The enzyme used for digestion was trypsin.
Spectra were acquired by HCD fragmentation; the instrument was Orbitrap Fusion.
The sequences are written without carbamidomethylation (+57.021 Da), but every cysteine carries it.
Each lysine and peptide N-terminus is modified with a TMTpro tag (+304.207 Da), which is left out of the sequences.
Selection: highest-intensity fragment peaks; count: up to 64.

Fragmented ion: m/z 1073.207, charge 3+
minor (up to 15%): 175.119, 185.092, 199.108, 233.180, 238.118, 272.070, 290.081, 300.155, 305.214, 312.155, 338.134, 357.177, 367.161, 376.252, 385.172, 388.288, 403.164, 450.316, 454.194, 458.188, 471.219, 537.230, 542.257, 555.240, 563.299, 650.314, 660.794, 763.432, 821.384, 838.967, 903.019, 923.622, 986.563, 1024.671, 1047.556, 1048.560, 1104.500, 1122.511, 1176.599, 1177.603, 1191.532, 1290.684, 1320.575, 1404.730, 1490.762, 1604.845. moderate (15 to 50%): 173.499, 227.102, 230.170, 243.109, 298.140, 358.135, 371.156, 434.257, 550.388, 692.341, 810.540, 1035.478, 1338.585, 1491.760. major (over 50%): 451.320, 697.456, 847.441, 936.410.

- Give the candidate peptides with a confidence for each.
  EEEEDVSSEPEASPSADTTILFVK
Est. probability: 99%
Also possible: none close

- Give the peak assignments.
  451.320: y1; 550.388: y2; 697.456: y3; 810.540: y4; 923.622: y5; 1024.671: y6; 1048.560: y17^2; 434.257: b1; 563.299: b2; 692.341: b3; 821.384: b4; 936.410: b5; 1035.478: b6; 1122.511: b7; 1338.585: b9; 1104.500: b7-18; 1191.532: b8-18; 1320.575: b9-18; 185.092: internal-SP; 199.108: internal-EP-28; 227.102: internal-EP; 298.140: internal-PEA; 371.156: internal-PSAD; 385.172: internal-PEAS; 305.214: cleaved tag